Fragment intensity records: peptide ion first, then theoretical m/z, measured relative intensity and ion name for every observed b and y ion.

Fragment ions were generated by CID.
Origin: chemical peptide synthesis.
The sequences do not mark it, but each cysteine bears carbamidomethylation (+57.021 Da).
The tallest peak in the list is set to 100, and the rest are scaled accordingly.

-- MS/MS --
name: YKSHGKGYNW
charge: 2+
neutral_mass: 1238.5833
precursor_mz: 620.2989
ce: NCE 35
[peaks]
205.097 <4.3> (y1)
292.166 <41.5> (b2)
319.140 <10.6> (y2)
351.190 <2.1> (b6²⁺)
362.674 <4.3> (y6²⁺)
379.198 <10.6> (b3)
431.204 <3.2> (y7²⁺)
461.233 <2.1> (b8²⁺)
474.720 <14.9> (y8²⁺)
482.203 <2.1> (y3)
516.257 <30.9> (b4)
518.254 <71.3> (b9²⁺)
539.225 <26.6> (y4)
573.278 <5.3> (b5)
667.320 <9.6> (y5)
701.373 <26.6> (b6)
724.341 <44.7> (y6)
758.394 <3.2> (b7)
861.400 <39.4> (y7)
921.458 <27.7> (b8)
948.432 <100.0> (y8)
1035.501 <8.5> (b9)

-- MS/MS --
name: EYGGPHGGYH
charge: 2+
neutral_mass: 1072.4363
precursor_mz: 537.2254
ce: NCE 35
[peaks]
156.077 <17.0> (y1)
285.625 <3.0> (y5²⁺)
293.113 <5.0> (b2)
319.140 <4.0> (y2)
334.151 <11.0> (y6²⁺)
349.648 <2.0> (b7²⁺)
350.135 <2.0> (b3)
362.662 <11.0> (y7²⁺)
376.162 <10.0> (y3)
378.159 <2.0> (b8²⁺)
391.172 <85.0> (y8²⁺)
407.156 <7.0> (b4)
433.183 <62.0> (y4)
459.691 <3.0> (b9²⁺)
472.704 <74.0> (y9²⁺)
504.209 <100.0> (b5)
570.242 <9.0> (y5)
641.268 <15.0> (b6)
667.295 <26.0> (y6)
698.289 <5.0> (b7)
724.316 <13.0> (y7)
755.311 <3.0> (b8)
781.338 <57.0> (y8)
918.374 <42.0> (b9)
944.401 <3.0> (y9)

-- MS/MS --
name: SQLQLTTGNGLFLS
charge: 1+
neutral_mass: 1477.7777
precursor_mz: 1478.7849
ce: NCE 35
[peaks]
570.325 <4.0> (b5)
671.372 <2.0> (b6)
707.372 <3.0> (y7)
772.420 <3.0> (b7)
808.420 <10.0> (y8)
829.441 <2.0> (b8)
909.468 <19.0> (y9)
943.484 <8.0> (b9)
1000.506 <14.0> (b10)
1022.552 <6.0> (y10)
1113.590 <36.0> (b11)
1150.610 <6.0> (y11)
1260.658 <52.0> (b12)
1263.694 <10.0> (y12)
1373.742 <100.0> (b13)
1391.753 <4.0> (y13)

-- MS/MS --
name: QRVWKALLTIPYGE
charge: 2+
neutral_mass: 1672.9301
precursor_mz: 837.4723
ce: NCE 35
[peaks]
368.145 <4.0> (y3)
465.198 <63.0> (y4)
548.835 <2.0> (b9²⁺)
570.315 <4.0> (b4)
578.282 <8.0> (y5)
605.377 <2.0> (b10²⁺)
653.903 <2.0> (b11²⁺)
679.330 <3.0> (y6)
698.410 <9.0> (b5)
735.435 <3.0> (b12²⁺)
763.946 <17.0> (b13²⁺)
769.447 <4.0> (b6)
773.443 <3.0> (y13²⁺)
792.414 <7.0> (y7)
882.531 <10.0> (b7)
905.498 <2.0> (y8)
976.535 <2.0> (y9)
995.615 <13.0> (b8)
1096.663 <6.0> (b9)
1104.630 <2.0> (y10)
1209.747 <100.0> (b10)

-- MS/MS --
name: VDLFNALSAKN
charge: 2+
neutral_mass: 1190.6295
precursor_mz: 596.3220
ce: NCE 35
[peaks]
215.103 <8.9> (b2)
261.156 <28.6> (y2)
302.177 <5.4> (y6²⁺)
328.187 <19.6> (b3)
332.193 <14.3> (y3)
419.225 <60.7> (y4)
432.732 <5.4> (y8²⁺)
475.255 <26.8> (b4)
489.274 <50.0> (y9²⁺)
530.295 <100.0> (b10²⁺)
532.309 <60.7> (y5)
546.788 <46.4> (y10²⁺)
589.298 <10.7> (b5)
660.335 <17.9> (b6)
717.389 <55.4> (y7)
773.419 <76.8> (b7)
860.451 <14.3> (b8)
864.457 <53.6> (y8)
931.488 <89.3> (b9)
977.541 <37.5> (y9)
1059.583 <89.3> (b10)
1092.568 <8.9> (y10)